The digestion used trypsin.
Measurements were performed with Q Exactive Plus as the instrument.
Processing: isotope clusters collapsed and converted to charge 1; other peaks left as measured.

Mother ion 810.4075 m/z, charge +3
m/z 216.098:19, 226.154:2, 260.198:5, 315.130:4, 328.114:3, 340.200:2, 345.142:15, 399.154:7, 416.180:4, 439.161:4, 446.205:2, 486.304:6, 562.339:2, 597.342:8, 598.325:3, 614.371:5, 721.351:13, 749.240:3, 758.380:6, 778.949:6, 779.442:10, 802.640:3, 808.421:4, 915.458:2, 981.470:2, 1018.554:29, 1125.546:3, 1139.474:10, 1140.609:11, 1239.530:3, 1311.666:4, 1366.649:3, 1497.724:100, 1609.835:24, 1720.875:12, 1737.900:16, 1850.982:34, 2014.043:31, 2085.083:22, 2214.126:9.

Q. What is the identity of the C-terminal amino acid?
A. The residue is lysine (K).

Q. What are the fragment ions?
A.
y17 1850.982
y18 2014.043
y15 1609.835
y19 2085.083
b2 216.098
y16 1737.900
b3 345.142
y16-NH3 1720.875
y10 1140.609
y20 2214.126
y5-NH3 597.342
b4-NH3 399.154
y4 486.304
y5 614.371
y12 1311.666
NEA internal 315.130
b4 416.180
b3-NH3 328.114
PK internal 226.154
y8 915.458
NPK internal 340.200

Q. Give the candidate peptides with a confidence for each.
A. TNEAYLQGQLGNPKGEDQPNKK
Estimated confidence: 0.99

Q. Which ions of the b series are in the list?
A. b2, b3 and b4.